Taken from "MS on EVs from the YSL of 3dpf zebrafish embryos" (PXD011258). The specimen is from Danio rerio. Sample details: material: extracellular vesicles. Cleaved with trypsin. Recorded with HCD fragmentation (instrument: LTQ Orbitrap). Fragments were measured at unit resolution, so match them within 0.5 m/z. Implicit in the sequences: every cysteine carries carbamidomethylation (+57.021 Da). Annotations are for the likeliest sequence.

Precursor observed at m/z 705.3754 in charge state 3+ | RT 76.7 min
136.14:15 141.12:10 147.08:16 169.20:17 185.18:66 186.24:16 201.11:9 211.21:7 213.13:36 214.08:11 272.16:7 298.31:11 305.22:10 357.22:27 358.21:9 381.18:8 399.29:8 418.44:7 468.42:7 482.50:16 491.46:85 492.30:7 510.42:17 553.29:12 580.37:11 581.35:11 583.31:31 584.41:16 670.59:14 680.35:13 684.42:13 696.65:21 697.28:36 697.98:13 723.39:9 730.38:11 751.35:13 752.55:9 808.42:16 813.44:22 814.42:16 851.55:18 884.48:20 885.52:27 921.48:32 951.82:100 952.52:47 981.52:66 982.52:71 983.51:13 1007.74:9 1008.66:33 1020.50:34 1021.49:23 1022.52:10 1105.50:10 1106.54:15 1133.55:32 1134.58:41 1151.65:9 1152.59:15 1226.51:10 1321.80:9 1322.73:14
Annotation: 147.08 -> y1+, 357.22 -> y3+, 583.31 -> y5+, 684.42 -> y6+, 813.44 -> y7+, 884.48 -> y8+, 981.52 -> y9+, 491.46 -> y9++, 1151.65 -> y11+, 1321.80 -> y13+, 730.38 -> y14++, 851.55 -> y16++, 951.82 -> y18++, 213.13 -> b2+, 1020.50 -> b10+, 1133.55 -> b11+, 468.42 -> y4-H2O+, 1134.58 -> y11-NH3+, 185.18 -> a2+, 358.21 -> y3+ isotope, 1021.49 -> b10+ isotope
ID: VLAENEHGIGLPAETPEPLK (almost certain)
Modified residues: none | Elemental formula: C94H152N24O31 | Monoisotopic mass: 2113.1055 Da | Backbone bonds with an ion: 13 of 19 | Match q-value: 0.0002 | Protein: Titin isoform X1 (ttn.2, A0AC58GHF7) | Residues: 21805-21824 | Protein's organism: Danio rerio | Precursor neutral mass: 2113.104 Da | Order not fixed by the main ion series: V1-L2, A3-E4, N5-E6, G8-I9, P16-E17, P18-L19